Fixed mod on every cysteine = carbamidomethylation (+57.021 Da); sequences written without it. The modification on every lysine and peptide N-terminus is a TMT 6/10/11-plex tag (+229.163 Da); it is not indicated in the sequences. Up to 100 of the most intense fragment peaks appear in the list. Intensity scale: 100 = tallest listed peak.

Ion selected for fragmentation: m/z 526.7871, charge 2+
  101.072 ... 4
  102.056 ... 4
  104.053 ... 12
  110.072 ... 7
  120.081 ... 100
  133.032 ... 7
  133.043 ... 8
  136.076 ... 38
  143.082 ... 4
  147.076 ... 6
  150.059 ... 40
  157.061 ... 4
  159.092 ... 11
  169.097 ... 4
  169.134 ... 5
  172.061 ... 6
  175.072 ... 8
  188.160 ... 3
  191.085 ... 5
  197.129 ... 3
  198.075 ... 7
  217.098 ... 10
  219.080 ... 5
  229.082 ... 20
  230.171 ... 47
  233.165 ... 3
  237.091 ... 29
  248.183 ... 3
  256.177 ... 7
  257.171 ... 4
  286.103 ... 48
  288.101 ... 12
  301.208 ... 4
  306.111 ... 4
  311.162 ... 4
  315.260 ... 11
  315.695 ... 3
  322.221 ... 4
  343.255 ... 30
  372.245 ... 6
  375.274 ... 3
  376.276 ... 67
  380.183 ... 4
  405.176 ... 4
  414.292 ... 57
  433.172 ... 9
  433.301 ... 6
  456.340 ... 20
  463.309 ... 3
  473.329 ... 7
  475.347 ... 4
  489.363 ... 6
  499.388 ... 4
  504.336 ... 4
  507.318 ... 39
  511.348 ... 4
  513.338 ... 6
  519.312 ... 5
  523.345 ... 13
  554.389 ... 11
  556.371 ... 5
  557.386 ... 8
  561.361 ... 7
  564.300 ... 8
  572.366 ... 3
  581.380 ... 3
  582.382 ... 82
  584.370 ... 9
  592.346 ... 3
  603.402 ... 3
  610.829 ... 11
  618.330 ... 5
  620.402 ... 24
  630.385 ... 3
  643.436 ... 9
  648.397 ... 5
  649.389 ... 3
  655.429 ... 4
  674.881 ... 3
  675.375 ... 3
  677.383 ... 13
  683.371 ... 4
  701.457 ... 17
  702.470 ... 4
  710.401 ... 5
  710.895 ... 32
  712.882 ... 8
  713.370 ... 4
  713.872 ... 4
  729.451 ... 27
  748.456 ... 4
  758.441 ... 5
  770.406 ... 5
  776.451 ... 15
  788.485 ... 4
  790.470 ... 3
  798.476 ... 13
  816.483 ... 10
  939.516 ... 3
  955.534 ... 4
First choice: IAPAFSSM
Confidence in the match: almost certain
Molecular formula: C45[13C]4H78N9[15N]O13S | Mass error: +2.0 ppm | Intensity explained: 42% | Backbone bonds with an ion: 7 of 7 | From protein: Thioredoxin-like protein 1 (Txnl1, Q920J4) | Protein positions: 40-47 | Observed mass: 1051.560 Da | Specificity: one end was not made by the enzyme | Order taken from the database: none
Identified fragments:
104.053 imm(M)
120.081 imm(F)
150.059 y1+
219.080 y2-H2O+
230.171 cleaved tag
237.091 y2+
306.111 y3-H2O+
315.260 a1+
343.255 b1+
414.292 b2+
511.348 b3+
554.389 a4+
582.382 b4+
701.457 a5+
729.451 b5+
788.485 a6+
798.476 b6-H2O+
816.483 b6+

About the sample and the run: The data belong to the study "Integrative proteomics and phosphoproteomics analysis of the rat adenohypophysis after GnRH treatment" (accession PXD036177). The biological material was derived from Rattus norvegicus. Conditions of this sample: material: adenohypophysis; multiplexed conditions: negative control and GnRH (gonadorelin) treated. The enzyme used for digestion was trypsin. Measured on Q Exactive HF (HCD).